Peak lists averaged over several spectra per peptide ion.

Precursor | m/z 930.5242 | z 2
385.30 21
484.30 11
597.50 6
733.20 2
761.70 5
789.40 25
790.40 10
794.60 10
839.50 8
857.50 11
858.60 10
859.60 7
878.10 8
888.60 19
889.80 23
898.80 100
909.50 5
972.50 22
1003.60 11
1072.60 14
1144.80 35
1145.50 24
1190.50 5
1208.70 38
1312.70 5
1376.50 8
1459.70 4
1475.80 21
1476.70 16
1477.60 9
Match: Q(-17.03)LINTVHVDM(+15.99)LIVPLR [0.99]
Monoisotopic mass: 1859.0339 Da; Matched intensity: 44%; Species: Escherichia coli; Residues the ladder does not order: Q1-V6, M10-L11, P14-R16
Fragment assignments:
385.30 21 y(3)
484.30 11 y(4)
597.50 6 y(5)
733.20 2 ?
761.70 5 ?
789.40 25 b(7)
790.40 10 b(7) iso1
794.60 10 ?
839.50 8 y(7)-H2O
857.50 11 y(7)
858.60 10 ?
859.60 7 ?
878.10 8 ?
888.60 19 b(8)
889.80 23 ?
898.80 100 ?
909.50 5 ?
972.50 22 y(8)
1003.60 11 b(9)
1072.60 14 ?
1144.80 35 ?
1145.50 24 ?
1190.50 5 ?
1208.70 38 y(10)
1312.70 5 ?
1376.50 8 ?
1459.70 4 ?
1475.80 21 b(13)
1476.70 16 b(13) iso1
1477.60 9 ?

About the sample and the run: Sample species: Escherichia coli. The fragmentation method was CID. Low-resolution MS/MS; allow 0.5 m/z on fragment masses.